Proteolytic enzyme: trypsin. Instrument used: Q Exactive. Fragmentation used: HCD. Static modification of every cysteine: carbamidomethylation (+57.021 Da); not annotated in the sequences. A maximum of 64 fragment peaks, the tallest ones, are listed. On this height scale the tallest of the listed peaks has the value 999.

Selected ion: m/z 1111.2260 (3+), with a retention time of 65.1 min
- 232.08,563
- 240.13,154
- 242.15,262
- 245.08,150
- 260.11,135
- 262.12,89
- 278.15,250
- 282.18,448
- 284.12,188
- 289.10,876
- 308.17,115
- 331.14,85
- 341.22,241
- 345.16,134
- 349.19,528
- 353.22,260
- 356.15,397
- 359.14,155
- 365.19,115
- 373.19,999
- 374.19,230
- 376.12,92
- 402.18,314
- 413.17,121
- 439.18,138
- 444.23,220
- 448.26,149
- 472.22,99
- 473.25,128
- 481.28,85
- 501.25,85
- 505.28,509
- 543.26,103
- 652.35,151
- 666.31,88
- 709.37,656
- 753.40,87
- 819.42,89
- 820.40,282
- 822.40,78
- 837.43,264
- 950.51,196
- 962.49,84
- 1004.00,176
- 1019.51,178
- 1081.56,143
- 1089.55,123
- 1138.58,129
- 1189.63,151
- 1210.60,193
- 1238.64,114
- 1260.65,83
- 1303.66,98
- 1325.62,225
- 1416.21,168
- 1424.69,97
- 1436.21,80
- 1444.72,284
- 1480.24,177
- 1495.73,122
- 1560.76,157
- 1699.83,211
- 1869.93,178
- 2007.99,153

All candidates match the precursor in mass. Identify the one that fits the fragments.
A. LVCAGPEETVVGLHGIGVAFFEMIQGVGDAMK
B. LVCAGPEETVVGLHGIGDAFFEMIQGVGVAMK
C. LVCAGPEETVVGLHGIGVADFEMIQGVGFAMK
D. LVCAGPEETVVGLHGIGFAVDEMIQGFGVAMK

It is D, LVCAGPEETVVGLHGIGFAVDEMIQGFGVAMK.

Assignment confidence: 0.99
Labelled peaks:
278.15	y2
349.19	y3
448.26	y4
505.28	y5
652.35	y6
709.37	y7
837.43	y8
950.51	y9
1081.56	y10
1210.60	y11
1325.62	y12
1424.69	y13
1495.73	y14
1699.83	y16
1869.93	y18
1004.00	y19^2+
1138.58	y22^2+
1238.64	y24^2+
1416.21	y27^2+
1444.72	y28^2+
1480.24	y29^2+
373.19	b3
444.23	b4
501.25	b5
820.40	y8-NH3
1436.21	y28-NH3^2+
473.25	a5
232.08	internal-CA
242.15	internal-IQ
245.08	internal-DE
260.11	internal-VC
262.12	internal-GFG
284.12	internal-GPE
289.10	internal-CAG
308.17	internal-GLH
331.14	internal-VCA
356.15	internal-PEE
365.19	internal-GLHG
376.12	internal-DEM
413.17	internal-GPEE